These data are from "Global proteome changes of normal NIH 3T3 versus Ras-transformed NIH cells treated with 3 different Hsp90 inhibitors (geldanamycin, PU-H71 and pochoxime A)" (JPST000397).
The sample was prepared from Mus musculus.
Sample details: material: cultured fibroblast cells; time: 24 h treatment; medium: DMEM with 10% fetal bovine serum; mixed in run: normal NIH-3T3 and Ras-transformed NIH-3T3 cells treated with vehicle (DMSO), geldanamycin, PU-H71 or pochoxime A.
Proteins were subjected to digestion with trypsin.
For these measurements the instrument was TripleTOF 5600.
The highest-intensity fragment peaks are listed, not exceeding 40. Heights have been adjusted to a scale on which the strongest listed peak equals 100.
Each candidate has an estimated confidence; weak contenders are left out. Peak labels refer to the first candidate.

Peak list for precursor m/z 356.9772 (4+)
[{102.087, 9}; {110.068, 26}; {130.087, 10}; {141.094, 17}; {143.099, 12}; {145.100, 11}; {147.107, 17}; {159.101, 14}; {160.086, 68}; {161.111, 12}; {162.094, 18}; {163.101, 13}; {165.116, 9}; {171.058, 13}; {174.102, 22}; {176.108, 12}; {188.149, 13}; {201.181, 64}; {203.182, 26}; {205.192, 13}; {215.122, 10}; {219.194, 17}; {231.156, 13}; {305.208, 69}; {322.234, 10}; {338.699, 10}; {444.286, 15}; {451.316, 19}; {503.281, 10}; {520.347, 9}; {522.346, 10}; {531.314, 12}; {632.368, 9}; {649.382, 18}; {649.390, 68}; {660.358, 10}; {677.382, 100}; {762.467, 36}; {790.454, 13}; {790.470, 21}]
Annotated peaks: 677.382 (b3); 305.208 (whole tag); 649.390 (a3); 762.467 (a4); 790.470 (b4); 451.316 (y1); 231.156 (b1^2); 531.314 (b2-17); 522.346 (y2); 660.358 (b3-17); 520.347 (a2)
Match: (+304.21)-RSELIAK(+304.21) (prob. 98%)
Mods: an iTRAQ 8-plex tag on the N-terminus and an iTRAQ 8-plex tag on K7
Matched intensity: 42%
Cleavages seen: 5 of 6
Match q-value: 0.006
Precursor neutral mass: 1423.880 Da
Residues whose order the peaks leave open: S2-E3